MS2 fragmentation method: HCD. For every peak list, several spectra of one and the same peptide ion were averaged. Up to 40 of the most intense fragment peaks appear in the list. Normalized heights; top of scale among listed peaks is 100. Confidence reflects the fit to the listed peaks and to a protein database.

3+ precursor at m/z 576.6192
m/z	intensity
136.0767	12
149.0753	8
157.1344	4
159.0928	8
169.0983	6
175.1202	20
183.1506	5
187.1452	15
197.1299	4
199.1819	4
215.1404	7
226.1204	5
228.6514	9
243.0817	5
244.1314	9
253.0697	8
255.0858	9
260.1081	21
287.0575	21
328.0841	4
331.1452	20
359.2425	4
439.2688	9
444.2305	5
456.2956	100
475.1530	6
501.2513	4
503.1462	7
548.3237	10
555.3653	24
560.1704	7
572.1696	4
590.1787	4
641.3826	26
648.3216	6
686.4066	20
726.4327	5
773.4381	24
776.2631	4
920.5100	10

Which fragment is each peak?
169.0983 (int. PA), 175.1202 (y(1)), 197.1299 (int. VP), 228.6514 (y(4)++), 243.0817 (b(2)-NH3), 260.1081 (b(2)), 331.1452 (b(3)), 359.2425 (y(3)), 439.2688 (y(4)-NH3), 444.2305 (b(4)), 456.2956 (y(4)), 501.2513 (b(5)), 555.3653 (y(5)), 648.3216 (b(6)), 686.4066 (y(6)), 773.4381 (y(7)), 920.5100 (y(8))

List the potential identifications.
MQALGFC[Carbamidomethyl]FSMVPAIR
Match confidence: secure